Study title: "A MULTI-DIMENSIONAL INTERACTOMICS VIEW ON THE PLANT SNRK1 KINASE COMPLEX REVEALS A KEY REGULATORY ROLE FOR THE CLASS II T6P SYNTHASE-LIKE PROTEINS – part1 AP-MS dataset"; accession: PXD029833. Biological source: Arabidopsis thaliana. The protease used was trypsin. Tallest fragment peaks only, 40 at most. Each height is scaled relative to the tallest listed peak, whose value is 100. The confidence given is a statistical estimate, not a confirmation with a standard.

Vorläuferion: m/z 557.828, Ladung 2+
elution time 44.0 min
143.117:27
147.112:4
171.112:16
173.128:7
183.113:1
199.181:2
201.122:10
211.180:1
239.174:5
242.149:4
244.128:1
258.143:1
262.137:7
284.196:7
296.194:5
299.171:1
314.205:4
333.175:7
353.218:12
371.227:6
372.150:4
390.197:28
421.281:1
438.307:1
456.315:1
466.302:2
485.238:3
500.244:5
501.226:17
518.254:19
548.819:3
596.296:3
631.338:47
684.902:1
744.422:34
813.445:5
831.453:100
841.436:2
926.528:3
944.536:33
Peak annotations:
* 147.112 = y_1
* 262.137 = y_2
* 333.175 = y_3
* 390.197 = y_4
* 518.254 = y_5
* 631.338 = y_6
* 744.422 = y_7
* 831.453 = y_8
* 944.536 = y_9
* 171.112 = b_2
* 284.196 = b_3
* 371.227 = b_4
* 244.128 = y_2-H2O
* 500.244 = y_5-H2O
* 501.226 = y_5-NH3
* 813.445 = y_8-H2O
* 926.528 = y_9-H2O
* 353.218 = b_4-H2O
* 466.302 = b_5-H2O
* 143.117 = a_2
* 548.819 = prec-H2O^2
* 173.128 = int LS-CO
* 183.113 = int LS-H2O
* 201.122 = int LS
* 242.149 = int LQ
* 296.194 = int LLS-H2O
* 299.171 = int LQG
* 314.205 = int LLS
* 372.150 = int QGAD
Best hit: GLLSLLQGADK
Estimated confidence: 99%
Other candidates: none
Modifications: none | Molecular formula: C49H87N13O16 | Monoisotopic mass: 1113.6394 Da | Matched intensity: 95% | Bond coverage: 9 of 10 | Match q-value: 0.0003